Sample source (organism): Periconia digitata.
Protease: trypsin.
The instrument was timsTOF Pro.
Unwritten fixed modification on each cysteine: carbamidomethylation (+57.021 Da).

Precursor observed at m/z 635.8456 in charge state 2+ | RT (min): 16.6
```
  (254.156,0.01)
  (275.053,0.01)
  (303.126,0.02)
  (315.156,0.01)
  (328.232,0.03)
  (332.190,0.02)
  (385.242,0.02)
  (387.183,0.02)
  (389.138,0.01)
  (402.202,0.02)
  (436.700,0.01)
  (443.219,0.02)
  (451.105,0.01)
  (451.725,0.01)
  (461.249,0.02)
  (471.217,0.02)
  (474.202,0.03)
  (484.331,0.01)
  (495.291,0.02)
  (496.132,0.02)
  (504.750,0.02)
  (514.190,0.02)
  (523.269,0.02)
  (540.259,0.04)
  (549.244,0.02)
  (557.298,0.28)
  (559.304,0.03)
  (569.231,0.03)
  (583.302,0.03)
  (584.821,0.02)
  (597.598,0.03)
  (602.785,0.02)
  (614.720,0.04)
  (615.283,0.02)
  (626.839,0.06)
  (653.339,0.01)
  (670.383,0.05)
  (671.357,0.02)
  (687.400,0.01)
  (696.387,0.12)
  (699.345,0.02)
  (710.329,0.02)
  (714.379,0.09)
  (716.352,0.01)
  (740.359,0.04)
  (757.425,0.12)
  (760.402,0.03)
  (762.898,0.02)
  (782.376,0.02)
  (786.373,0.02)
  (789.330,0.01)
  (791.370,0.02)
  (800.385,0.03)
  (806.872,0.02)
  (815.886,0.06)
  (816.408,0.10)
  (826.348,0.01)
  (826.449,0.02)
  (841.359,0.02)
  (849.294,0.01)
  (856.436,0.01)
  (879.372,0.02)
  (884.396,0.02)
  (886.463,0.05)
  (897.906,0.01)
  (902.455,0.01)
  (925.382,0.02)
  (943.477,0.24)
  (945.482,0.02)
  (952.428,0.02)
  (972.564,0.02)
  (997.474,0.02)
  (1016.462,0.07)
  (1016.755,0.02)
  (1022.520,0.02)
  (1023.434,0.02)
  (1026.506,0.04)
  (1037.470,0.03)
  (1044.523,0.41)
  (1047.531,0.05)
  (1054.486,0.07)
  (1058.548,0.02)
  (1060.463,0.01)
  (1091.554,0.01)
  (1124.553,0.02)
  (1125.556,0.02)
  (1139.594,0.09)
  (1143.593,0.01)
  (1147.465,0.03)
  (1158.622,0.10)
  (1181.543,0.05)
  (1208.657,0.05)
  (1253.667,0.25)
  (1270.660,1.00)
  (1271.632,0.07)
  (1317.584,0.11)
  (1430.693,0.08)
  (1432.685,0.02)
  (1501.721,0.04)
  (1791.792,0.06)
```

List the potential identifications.
ILTGESIPQQGK [high, 99%]

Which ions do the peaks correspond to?
y(3) = 332.190; b(4) = 385.242; int GESI = 387.183; y(4)-NH3 = 443.219; y(5) = 557.298; b(6)-H2O = 583.302; parent-H2O(2+) = 626.839; y(6) = 670.383; b(7)-H2O = 696.387; y(8) = 886.463; y(9) = 943.477; y(10)-H2O = 1026.506; y(10) = 1044.523; y(11)-H2O = 1139.594
Probable second peptide in the scan: ICEAIDSVDTTATSHQR/3 at m/z 635.29, with y(6) = 699.345; y(9) = 1016.462; y(12) = 1317.584; y(14) = 1501.721